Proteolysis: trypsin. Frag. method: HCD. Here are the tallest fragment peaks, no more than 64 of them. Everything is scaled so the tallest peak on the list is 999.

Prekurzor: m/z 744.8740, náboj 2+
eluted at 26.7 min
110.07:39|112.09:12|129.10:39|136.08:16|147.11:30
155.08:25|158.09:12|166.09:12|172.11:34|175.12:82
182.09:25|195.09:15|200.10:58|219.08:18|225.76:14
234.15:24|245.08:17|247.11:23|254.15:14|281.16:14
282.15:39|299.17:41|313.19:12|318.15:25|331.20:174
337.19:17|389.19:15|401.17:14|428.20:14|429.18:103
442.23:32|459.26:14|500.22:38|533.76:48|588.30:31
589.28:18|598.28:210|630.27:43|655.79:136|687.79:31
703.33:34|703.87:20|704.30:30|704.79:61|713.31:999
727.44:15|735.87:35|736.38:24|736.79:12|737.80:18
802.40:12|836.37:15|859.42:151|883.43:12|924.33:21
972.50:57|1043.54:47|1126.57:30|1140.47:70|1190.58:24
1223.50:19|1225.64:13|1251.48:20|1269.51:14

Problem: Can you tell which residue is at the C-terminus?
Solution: K, that is, lysine.

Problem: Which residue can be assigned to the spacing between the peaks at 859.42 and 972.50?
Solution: The interval measures 113.08 and matches leucine or isoleucine (L/I), residue mass 113.08.

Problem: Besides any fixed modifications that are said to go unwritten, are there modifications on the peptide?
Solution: Yes, the peptide bears oxidation on M4.

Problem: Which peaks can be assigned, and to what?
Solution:
  331.20 y3
  859.42 y8
  429.18 b4-17
  200.10 b2
  972.50 y9
  1043.54 y10
  299.17 b3
  129.10 y1-18
  282.15 b3-17
  500.22 b5-17
  735.87 precursor-18^2
  172.11 a2
  703.33 y6
  442.23 y4-17
  588.30 y5
  1126.57 y11-64
  147.11 y1
  182.09 b2-18
  318.15 int AVM(+15.99)
  1190.58 y11
  234.15 y2
  389.19 int AVM(+15.99)A
  459.26 y4
  428.20 b4-18
  401.17 int GVDE
  281.16 b3-18
  1225.64 y12-64
  883.43 b9-18
  802.40 y7
  313.19 y3-18

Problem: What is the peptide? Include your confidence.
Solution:
1. QAVM(+15.99)AIGVDEQPSK: 0.99

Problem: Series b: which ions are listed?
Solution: b2 and b3.